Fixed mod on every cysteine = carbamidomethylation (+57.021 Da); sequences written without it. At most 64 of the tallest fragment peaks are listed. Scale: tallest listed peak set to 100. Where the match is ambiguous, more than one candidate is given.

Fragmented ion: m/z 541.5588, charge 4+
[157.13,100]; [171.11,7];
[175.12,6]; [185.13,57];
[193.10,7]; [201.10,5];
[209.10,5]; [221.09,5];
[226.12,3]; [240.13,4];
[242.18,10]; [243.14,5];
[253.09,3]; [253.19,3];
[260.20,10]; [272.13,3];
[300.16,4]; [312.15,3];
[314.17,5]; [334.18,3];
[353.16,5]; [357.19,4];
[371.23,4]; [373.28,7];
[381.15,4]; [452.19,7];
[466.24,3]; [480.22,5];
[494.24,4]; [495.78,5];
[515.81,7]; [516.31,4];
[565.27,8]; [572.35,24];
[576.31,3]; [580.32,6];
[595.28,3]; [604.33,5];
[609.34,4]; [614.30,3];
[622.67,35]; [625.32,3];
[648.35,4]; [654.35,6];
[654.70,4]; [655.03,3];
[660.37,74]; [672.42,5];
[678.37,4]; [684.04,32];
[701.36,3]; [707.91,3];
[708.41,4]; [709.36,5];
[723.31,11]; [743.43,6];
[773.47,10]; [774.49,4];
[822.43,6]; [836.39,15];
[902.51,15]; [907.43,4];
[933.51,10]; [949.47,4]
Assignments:
260.20,y2
373.28,y3
672.42,y6
773.47,y7
902.51,y8
515.81,y9²⁺
572.35,y10²⁺
707.91,y13²⁺
743.43,y14²⁺
933.51,y18²⁺
622.67,y18³⁺
660.37,y19³⁺
684.04,y20³⁺
185.13,b2
242.18,y2-H2O
822.43,b17-H2O²⁺
157.13,a2
171.11,internal-IG
209.10,internal-HA
253.09,internal-DH
314.17,internal-AEL
371.23,internal-LKE
381.15,internal-GADH
Rank 1: IAIGADHAGVDLKETVAELLK (high)
PTMs: none | Theoretical neutral mass: 2162.1947 Da | Mass error: +5.3 ppm | Explained intensity: 70% | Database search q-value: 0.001 | Source protein: Serine hydroxymethyltransferase (glyA, B2UM06) | Order not shown by the fragments: G4-H7, G9-D11, V16-E18, L20-K21

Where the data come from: Origin (species): Akkermansia muciniphila ATCC BAA-835. The sample: strain: ATCC BAA-835; material: whole cells. Digested with trypsin.